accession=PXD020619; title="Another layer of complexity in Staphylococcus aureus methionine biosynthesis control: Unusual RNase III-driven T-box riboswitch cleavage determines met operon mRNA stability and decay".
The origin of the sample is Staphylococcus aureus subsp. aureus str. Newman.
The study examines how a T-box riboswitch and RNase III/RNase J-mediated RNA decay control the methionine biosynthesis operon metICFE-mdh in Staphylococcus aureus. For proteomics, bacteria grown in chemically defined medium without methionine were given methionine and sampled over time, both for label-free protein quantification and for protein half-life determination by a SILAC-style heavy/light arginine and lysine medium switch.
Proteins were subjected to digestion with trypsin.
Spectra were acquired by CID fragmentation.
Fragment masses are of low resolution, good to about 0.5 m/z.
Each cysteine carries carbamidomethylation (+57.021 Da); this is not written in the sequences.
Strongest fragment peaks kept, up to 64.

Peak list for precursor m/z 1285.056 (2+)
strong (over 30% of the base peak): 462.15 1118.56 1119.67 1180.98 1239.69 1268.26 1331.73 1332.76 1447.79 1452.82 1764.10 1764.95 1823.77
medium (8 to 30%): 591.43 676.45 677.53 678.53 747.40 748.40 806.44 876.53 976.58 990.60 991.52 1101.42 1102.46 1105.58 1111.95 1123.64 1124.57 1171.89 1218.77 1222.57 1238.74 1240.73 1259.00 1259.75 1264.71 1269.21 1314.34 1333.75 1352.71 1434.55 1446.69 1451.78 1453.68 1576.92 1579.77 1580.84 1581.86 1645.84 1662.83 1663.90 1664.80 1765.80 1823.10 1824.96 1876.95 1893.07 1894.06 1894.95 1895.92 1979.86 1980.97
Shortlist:
* (pyro)-QVHNESQTSEDNVQNEAGTIDDR - almost certain, 99%
Modifications: cyclisation to pyroglutamate on the N-terminus
Theoretical neutral mass: 2568.0960 Da
Organism: Staphylococcus aureus
Measured neutral mass: 2568.097 Da
Order not fixed by the main ion series: Q1-N4, S6-Q7, S9-E10, G18-R23
Fragment ions:
1118.56	y10
1764.95	y16 isotope
1331.73	y12
462.15	b4
1764.10	y16
1238.74	b11
1451.78	b13
876.53	y8
591.43	b5
747.40	y7
806.44	b7
676.45	y6
1123.64	b10
1876.95	b17-NH3
1662.83	y15
990.60	y9
1352.71	b12
1823.10	b16
1446.69	y13
1645.84	y15-NH3
748.40	y7 isotope
1124.57	b10 isotope
976.58	b9-H2O
1105.58	b10-H2O
1434.55	b13-NH3
1579.77	b14
1580.84	b14 isotope